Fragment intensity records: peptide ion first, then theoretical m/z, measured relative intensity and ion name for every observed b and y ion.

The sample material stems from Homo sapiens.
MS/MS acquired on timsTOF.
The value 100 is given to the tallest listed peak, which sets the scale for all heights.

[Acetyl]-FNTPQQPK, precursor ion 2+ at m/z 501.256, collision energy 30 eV
m/z 244.166 intensité 60 y2, m/z 304.129 intensité 66 b2, m/z 372.224 intensité 100 y3, m/z 405.177 intensité 33 b3, m/z 500.283 intensité 67 y4, m/z 502.230 intensité 88 b4, m/z 597.336 intensité 86 y5, m/z 630.288 intensité 61 b5, m/z 698.383 intensité 68 y6, m/z 758.347 intensité 72 b6
m/z 812.426 intensité 45 y7, m/z 855.400 intensité 37 b7

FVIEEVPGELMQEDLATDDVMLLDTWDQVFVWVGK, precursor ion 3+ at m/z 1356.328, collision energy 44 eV
m/z 303.203 intensité 40 y3, m/z 489.271 intensité 73 b4, m/z 489.282 intensité 100 y4, m/z 588.350 intensité 35 y5, m/z 618.313 intensité 28 b5, m/z 717.382 intensité 30 b6, m/z 735.419 intensité 45 y6, m/z 853.451 intensité 48 y14 2+, m/z 962.546 intensité 38 y8, m/z 1169.575 intensité 33 y20 2+
m/z 1226.117 intensité 24 y21 2+, m/z 1283.630 intensité 28 y22 2+, m/z 1479.727 intensité 46 y12, m/z 1616.751 intensité 27 b14

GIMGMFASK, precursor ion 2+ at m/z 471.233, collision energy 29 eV
m/z 234.145 intensité 9 y2, m/z 305.182 intensité 100 y3, m/z 359.175 intensité 14 b4, m/z 452.250 intensité 32 y4, m/z 490.215 intensité 4 b5, m/z 583.291 intensité 9 y5, m/z 640.312 intensité 24 y6, m/z 708.321 intensité 4 b7, m/z 771.353 intensité 61 y7

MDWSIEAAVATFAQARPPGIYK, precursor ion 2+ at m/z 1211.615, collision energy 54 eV
m/z 423.260 intensité 70 y3, m/z 520.186 intensité 89 b4, m/z 674.387 intensité 79 y6, m/z 830.488 intensité 46 y7, m/z 901.525 intensité 37 y8, m/z 904.387 intensité 100 b8, m/z 1003.455 intensité 57 b9, m/z 1029.584 intensité 82 y9, m/z 1074.492 intensité 49 b10, m/z 1247.690 intensité 76 y11
m/z 1322.609 intensité 40 b12, m/z 1589.880 intensité 40 y15

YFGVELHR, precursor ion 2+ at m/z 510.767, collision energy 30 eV
m/z 311.139 intensité 23 b2, m/z 312.178 intensité 27 y2, m/z 368.160 intensité 24 b3, m/z 425.262 intensité 91 y3, m/z 554.305 intensité 50 y4, m/z 596.271 intensité 19 b5, m/z 653.373 intensité 30 y5, m/z 710.394 intensité 100 y6, m/z 857.463 intensité 16 y7